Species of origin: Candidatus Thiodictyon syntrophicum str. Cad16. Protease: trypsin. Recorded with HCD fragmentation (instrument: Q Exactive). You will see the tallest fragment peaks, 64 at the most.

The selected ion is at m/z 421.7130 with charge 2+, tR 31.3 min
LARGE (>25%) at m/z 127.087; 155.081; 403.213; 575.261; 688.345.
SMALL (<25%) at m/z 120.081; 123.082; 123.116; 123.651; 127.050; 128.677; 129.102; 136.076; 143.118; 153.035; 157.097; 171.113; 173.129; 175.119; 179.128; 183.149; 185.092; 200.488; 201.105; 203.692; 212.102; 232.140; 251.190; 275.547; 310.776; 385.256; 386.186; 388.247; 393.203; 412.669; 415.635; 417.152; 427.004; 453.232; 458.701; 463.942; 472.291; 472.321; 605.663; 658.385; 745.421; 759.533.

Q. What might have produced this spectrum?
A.
1. GPLGDPMR 99%

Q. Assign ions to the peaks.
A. 175.119 is y1 | 403.213 is y3 | 575.261 is y5 | 688.345 is y6 | 393.203 is y7^2 | 155.081 is b2 | 386.186 is y3-17 | 127.087 is a2 | 143.118 is internal LG-28 | 171.113 is internal LG

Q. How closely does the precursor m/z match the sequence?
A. The m/z should be 421.7131 in theory, so the error is -0.2 ppm.